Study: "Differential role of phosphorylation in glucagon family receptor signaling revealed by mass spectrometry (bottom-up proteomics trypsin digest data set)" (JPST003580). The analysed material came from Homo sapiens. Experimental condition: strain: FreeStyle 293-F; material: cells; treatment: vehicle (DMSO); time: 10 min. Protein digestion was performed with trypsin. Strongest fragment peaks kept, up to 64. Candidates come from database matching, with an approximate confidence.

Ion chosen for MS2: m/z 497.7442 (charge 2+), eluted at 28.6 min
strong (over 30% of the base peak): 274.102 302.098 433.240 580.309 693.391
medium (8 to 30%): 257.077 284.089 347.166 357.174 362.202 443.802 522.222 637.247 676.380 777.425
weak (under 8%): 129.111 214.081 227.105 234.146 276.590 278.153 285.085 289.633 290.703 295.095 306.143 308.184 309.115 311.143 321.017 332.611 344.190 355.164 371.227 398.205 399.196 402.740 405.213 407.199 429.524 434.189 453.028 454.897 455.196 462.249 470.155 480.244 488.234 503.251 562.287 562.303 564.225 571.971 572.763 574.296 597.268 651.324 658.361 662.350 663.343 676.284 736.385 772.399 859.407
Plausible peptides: {"[Carbamidomethyl]-DEIFAQSK": "low, 50%", "DE[Carbamidomethyl]IFAQSK": "very low, 15%", "D[Carbamidomethyl]EIFAQSK": "very low, 10%", "something else": "very low, 25%"}
Precursor neutral mass: 993.474 Da
Fragment ions (first sequence): 234.146 is y2+; 274.102 is a2+; 284.089 is b2-H2O+; 302.098 is b2+; 344.190 is y3-H2O+; 362.202 is y3+; 433.240 is y4+; 562.303 is y5-H2O+; 580.309 is y5+; 693.391 is y6+